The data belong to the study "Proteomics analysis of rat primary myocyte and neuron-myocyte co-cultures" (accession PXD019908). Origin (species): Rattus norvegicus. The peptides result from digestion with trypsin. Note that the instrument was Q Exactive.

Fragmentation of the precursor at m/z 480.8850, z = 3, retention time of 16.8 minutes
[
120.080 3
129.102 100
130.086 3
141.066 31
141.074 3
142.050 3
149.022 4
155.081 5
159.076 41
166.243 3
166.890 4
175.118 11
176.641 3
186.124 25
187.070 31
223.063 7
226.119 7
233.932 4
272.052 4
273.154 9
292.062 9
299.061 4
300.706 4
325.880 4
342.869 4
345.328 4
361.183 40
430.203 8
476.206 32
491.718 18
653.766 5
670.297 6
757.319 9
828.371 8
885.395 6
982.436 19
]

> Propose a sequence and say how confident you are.
GESGKPGASGHN(deam)GER
Confidence: firm, 99%

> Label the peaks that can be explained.
175.12 y1; 361.18 y3; 476.21 y4; 670.30 y6; 757.32 y7; 885.40 y9; 982.44 y10; 491.72 y10²⁺; 187.07 b2; 828.37 b10; 159.08 a2; 155.08 internal PG; 186.12 internal GK; 226.12 internal PGA; 273.15 internal SGK

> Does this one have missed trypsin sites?
No.

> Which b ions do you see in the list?
b2 and b10.

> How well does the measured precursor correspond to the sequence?
The calculated m/z equals 480.8869; accordingly, the error equals -4.0 ppm.

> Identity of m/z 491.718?
m/z 491.718 = y10²⁺; the last 10 residues (PGASGHNGER), charge 2+.